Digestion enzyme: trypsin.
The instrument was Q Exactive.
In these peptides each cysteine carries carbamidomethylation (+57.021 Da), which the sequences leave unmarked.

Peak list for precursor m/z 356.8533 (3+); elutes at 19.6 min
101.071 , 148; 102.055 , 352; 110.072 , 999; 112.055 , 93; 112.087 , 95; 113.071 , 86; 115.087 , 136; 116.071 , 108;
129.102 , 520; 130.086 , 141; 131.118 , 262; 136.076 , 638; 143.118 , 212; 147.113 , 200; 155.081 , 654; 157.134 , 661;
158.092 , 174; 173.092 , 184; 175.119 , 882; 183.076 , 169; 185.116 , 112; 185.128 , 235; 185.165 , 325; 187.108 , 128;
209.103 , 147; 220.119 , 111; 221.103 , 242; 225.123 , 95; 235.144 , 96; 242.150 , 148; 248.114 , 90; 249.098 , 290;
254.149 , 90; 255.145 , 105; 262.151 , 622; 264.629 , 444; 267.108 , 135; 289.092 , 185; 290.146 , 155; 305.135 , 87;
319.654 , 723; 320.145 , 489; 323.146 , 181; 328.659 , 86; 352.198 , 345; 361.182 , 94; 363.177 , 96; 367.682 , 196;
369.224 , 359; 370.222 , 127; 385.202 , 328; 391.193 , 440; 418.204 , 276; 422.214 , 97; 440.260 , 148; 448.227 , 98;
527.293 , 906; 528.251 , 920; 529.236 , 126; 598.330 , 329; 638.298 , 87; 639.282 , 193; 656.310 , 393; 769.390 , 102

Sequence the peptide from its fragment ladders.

With m/z 356.8533 and charge 3+, the precursor has a neutral mass of 1067.538 Da.

Beginning at water plus a proton (19.018), read the y ions from the C-terminus:
y1 175.119: +156.101 = R
y2 262.151: +87.032 = S
y3 391.193: +129.042 = E
y4 528.251: +137.058 = H
y5 656.310: +128.059 = Q
y6 769.390: +113.080 = L/I
What remains between the final y ion and the whole peptide (MH+)? 299.16 = a gap that could be L/I + W

These steps get as far as (299.16 Da)LQHESR, leaving the gaps open. L = Leu or Ile.

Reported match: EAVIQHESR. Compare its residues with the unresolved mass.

299.16: EAV, 299.148 by calculation
Whole peptide: calculated 1067.536 Da, measured 1067.538.

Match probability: 99%
Interpreted peaks:
y1 175.12
y2 262.15
y3 391.19
y4 528.25
y4²⁺ 264.63
y5 656.31
y5²⁺ 328.66
y6 769.39
y6²⁺ 385.20
y1-NH3 158.09
y5-H2O 638.30
y5-NH3 639.28
y5-H2O²⁺ 319.65
y5-NH3²⁺ 320.15
b2-H2O 183.08
a1 102.06
a2 173.09
internal-IQ 242.15
internal-HE-H2O 249.10
internal-HE 267.11
immonium Q 101.07
immonium H 110.07
immonium R-NH3 112.09